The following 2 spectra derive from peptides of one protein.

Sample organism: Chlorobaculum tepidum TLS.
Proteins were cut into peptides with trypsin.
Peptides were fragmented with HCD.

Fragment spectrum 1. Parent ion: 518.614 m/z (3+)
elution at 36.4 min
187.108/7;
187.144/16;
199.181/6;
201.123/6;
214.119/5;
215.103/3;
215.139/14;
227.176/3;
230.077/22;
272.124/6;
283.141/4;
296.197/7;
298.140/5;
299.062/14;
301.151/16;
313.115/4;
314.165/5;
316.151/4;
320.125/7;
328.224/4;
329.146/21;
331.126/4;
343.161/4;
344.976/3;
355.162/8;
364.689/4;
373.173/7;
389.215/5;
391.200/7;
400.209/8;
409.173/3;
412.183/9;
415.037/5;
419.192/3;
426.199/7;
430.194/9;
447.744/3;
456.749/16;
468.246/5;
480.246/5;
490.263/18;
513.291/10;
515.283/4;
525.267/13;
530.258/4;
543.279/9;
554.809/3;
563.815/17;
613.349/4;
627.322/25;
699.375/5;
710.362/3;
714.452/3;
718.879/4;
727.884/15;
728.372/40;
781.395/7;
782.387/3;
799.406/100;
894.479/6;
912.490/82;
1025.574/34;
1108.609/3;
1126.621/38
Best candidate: VGGDVTLIATHTVDR
Reliability: 0.99
Other contenders: none
Fragment assignments:
389.22  y3
490.26  y4
627.32  y5
314.17  y5(2+)
728.37  y6
364.69  y6(2+)
799.41  y7
400.21  y7(2+)
912.49  y8
456.75  y8(2+)
1025.57  y9
513.29  y9(2+)
1126.62  y10
563.82  y10(2+)
613.35  y11(2+)
699.38  y13(2+)
727.88  y14(2+)
214.12  b3
329.15  b4
710.36  y6-H2O
781.40  y7-H2O
782.39  y7-NH3
391.20  y7-H2O(2+)
894.48  y8-H2O
447.74  y8-H2O(2+)
1108.61  y10-H2O
554.81  y10-H2O(2+)
718.88  y14-H2O(2+)
301.15  a4
187.11  internal-DV-CO
187.14  internal-TL-CO
199.18  internal-LI-CO
201.12  internal-VT
215.10  internal-DV
215.14  internal-TL
227.18  internal-LI
230.08  internal-GGD
272.12  internal-GDV
298.14  internal-DVT-H2O
316.15  internal-DVT
328.22  internal-TLI
373.17  internal-GDVT

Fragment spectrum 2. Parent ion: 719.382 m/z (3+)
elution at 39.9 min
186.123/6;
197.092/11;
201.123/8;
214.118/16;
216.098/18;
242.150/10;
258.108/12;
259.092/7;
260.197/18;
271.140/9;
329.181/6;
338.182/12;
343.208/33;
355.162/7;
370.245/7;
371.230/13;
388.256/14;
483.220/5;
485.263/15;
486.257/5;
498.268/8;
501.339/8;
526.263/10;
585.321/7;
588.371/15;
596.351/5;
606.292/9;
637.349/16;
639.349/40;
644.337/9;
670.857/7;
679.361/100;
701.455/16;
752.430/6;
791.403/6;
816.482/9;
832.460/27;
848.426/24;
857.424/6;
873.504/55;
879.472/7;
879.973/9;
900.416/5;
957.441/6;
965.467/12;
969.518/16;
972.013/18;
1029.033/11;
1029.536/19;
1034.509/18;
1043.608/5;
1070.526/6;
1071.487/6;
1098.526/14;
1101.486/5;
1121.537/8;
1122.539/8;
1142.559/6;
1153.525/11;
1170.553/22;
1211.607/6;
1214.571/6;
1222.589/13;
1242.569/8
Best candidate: VNGQTVRDENGIGDLSLQLK
Reliability: 0.99
Other contenders: none
Fragment assignments:
260.20  y2
388.26  y3
501.34  y4
588.37  y5
701.46  y6
816.48  y7
873.50  y8
1043.61  y10
879.47  y16(2+)
972.01  y18(2+)
1029.03  y19(2+)
214.12  b2
271.14  b3
1170.55  b11
370.25  y3-H2O
371.23  y3-NH3
197.09  b2-NH3
483.22  b5-NH3
1153.53  b11-NH3
186.12  a2
1142.56  a11
329.18  internal-QTV
879.97  y16(2+) iso1
1029.54  y19(2+) iso1

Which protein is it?
Transporter (CT1745, Q8KBP0).

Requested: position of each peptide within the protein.
VNGQTVRDENGIGDLSLQLK (95-114), VGGDVTLIATHTVDR (149-163).

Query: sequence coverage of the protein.
35 of 267 residues; coverage 13%.